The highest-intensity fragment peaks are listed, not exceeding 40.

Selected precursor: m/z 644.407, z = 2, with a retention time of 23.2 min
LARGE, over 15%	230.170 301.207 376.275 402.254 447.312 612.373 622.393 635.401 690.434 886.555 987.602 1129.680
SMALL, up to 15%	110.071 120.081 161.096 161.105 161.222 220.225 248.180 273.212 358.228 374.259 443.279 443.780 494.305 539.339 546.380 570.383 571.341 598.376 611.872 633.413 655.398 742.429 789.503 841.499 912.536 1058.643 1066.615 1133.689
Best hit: [+229.1629]-ATPVGSVAK[+229.1629], 0.99
Modifications: a TMT 6/10/11-plex tag on the N-terminus and a TMT 6/10/11-plex tag on K9 | Elemental formula: C52[13C]8H104N12[15N]2O16 | Theoretical neutral mass: 1286.7964 Da | Intensity explained: 63% | Cleavages seen: 8 of 8 | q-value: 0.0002 | Protein: Pyruvate:ferredoxin oxidoreductase (nifJ, A0ABX6NC80) | Neutral mass: 1286.799 Da | Residues the ladder does not order: none
Identified fragments:
230.170	cleaved tag
273.212	a1
301.207	b1
374.259	a2
376.275	y1
402.254	b2
443.780	y7²⁺
447.312	y2
494.305	y8²⁺
546.380	y3
570.383	a4
598.376	b4
633.413	y4
635.401	p-H2O²⁺
655.398	b5
690.434	y5
742.429	b6
789.503	y6
841.499	b7
886.555	y7
912.536	b8
987.602	y8

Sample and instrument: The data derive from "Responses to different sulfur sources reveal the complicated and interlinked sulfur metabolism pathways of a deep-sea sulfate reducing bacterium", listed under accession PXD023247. Taxon: Oceanidesulfovibrio marinus. Sample details: run type: fraction series; strain: CS1; material: cells. The peptides result from digestion with trypsin. Fragmentation was carried out by HCD, with Q Exactive Plus as the instrument.